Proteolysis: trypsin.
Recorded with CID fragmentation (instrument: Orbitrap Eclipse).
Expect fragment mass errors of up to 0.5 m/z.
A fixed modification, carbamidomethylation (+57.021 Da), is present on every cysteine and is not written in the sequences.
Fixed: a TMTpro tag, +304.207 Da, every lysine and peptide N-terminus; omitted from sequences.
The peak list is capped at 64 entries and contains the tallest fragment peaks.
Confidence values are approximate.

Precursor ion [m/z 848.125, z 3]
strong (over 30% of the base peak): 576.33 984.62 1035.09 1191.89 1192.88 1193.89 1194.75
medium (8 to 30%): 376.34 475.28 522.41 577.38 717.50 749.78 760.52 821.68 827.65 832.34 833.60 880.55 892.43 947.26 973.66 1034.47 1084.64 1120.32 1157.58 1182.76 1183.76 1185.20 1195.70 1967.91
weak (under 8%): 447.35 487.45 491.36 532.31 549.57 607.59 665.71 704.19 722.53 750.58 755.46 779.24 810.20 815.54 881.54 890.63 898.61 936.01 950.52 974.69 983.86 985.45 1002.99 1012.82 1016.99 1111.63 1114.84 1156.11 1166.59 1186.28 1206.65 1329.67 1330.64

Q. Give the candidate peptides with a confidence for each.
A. AVTPSPEQVFAECSQKR (very high)

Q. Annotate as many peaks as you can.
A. 376.34 -> b(1), 447.35 -> a(2), 475.28 -> b(2), 576.33 -> b(3), 577.38 -> b(3) M+1, 665.71 -> y(8)^2+, 717.50 -> y(3)-H2O, 760.52 -> b(5), 779.24 -> y(10)^2+, 892.43 -> y(12)^2+, 1034.47 -> y(15)^2+, 1111.63 -> y(6), 1114.84 -> b(8), 1182.76 -> y(7), 1183.76 -> y(7) M+1, 1329.67 -> y(8)